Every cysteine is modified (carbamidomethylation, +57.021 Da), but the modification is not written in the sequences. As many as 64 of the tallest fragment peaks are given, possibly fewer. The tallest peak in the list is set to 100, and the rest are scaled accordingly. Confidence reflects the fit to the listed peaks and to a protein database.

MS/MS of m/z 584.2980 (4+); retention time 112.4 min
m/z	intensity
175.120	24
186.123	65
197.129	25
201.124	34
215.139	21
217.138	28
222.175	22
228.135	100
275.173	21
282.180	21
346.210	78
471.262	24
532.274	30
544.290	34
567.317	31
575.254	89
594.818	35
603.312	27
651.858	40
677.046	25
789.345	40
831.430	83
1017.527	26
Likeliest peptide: VQMDTVDLMLTAGKDLAADAQK
How sure: very likely, 90%
Close rivals: none close
Modifications: none; Formula: C98H168N26O35S2; Precursor mass error: +0.9 ppm; Bonds covered: 10 of 21; Taxon: Paracoccus denitrificans; Measured neutral mass: 2333.163 Da; Order taken from the database: V1-Q2, M3-T5, V6-D7, L8-L10, A12-K14, D15-L16, A18-D19, Q21-K22
Labelled peaks: 275.17 [y2] | 346.21 [y3] | 532.27 [y5] | 603.31 [y6] | 831.43 [y8] | 544.29 [y11^2+] | 594.82 [y12^2+] | 228.14 [b2] | 575.25 [b5] | 789.35 [b7] | 471.26 [y9-H2O^2+] | 186.12 [internal GK] | 197.13 [internal LT-H2O] | 201.12 [internal TV] | 215.14 [internal LT]

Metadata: The origin of the sample is Paracoccus denitrificans PD1222. Experimental condition: strain: PD1222; material: cells; time: mid-exponential phase; extract: SDS lysate, tryptic peptides (SP3). Proteins were proteolysed with trypsin. Which instrument? Q Exactive.